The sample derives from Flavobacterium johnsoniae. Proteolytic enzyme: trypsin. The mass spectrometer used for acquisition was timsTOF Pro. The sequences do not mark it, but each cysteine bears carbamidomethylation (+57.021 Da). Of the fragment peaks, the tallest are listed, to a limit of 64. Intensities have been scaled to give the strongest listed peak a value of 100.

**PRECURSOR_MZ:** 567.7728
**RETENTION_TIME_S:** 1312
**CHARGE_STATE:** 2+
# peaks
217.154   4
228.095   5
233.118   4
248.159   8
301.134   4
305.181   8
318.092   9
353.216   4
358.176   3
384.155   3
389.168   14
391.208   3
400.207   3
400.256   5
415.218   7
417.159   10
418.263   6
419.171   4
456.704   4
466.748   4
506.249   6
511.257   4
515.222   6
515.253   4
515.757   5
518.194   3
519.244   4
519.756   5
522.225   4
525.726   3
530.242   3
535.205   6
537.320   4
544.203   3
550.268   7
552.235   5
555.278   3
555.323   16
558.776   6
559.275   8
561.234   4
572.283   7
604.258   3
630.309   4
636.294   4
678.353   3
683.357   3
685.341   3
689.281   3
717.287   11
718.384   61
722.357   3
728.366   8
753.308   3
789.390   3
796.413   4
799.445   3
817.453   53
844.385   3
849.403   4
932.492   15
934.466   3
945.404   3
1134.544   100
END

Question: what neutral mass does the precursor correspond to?
Applying (m/z − 1.00728) × 2 yields 1133.531 Da.

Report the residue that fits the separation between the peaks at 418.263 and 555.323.
gap=137.060; residue=histidine (H); residue mass=137.059

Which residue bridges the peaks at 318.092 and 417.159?
With a residue mass of 99.068, valine (V) matches the gap of 99.067.

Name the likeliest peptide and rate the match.
* DSDVYHLGTK - firm

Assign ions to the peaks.
248.159 -> y2 | 305.181 -> y3 | 318.092 -> b3 | 389.168 -> a4 | 400.256 -> y4-H2O | 417.159 -> b4 | 418.263 -> y4 | 466.748 -> y8++ | 515.222 -> int(DVYH) | 555.323 -> y5 | 717.287 -> b6 | 718.384 -> y6 | 799.445 -> y7-H2O | 817.453 -> y7 | 1134.544 -> prec

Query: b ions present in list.
b3, b4 and b6.

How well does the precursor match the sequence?
Compared with the calculated m/z (567.7749), the error amounts to -3.7 ppm.

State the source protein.
Metal dependent phosphohydrolase (Fjoh_4472, A5FBE2), residues 127 to 136.

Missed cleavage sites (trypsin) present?
None present.